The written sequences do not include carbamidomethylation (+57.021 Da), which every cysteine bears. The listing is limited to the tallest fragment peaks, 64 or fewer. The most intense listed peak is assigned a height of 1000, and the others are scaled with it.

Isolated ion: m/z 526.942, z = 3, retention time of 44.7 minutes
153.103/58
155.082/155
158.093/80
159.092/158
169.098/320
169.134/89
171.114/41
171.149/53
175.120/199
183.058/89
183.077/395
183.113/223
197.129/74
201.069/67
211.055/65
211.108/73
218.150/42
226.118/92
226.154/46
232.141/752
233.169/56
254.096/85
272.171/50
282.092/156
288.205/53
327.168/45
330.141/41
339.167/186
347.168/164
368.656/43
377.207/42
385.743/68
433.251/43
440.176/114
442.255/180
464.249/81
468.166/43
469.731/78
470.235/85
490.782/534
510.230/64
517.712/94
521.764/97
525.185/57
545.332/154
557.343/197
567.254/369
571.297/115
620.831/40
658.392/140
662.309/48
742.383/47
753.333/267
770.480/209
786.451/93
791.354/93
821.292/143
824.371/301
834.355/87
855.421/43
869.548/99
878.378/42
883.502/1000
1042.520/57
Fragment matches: 377.207 = y(3) | 464.249 = y(8)++ | 1042.520 = y(9) | 521.764 = y(9)++ | 571.297 = y(10)++ | 620.831 = y(11)++ | 211.108 = b(2) | 339.167 = b(3) | 183.113 = a(2)
Plausible peptides:
* [Gln->pyro-Glu]-QVQVVDGKEHVTEK 0.90
PTMs: cyclisation to pyroglutamate on the N-terminus
Chemical formula: C68H111N19O24
Explained intensity: 10%
Backbone bonds with an ion: 6 of 13
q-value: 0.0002
Neutral mass: 1577.804 Da
Residues whose order the peaks leave open: Q1-V2, G7-V11, T12-K14

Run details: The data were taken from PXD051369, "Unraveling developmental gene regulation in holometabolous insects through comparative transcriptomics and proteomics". Taxonomy: Bombyx mori. Sample conditions: material: whole animal; time: pupa, day 3 post-pupation; stage: pupa. Proteolytic enzyme: trypsin. How were the spectra acquired? On Orbitrap Exploris 480, using HCD.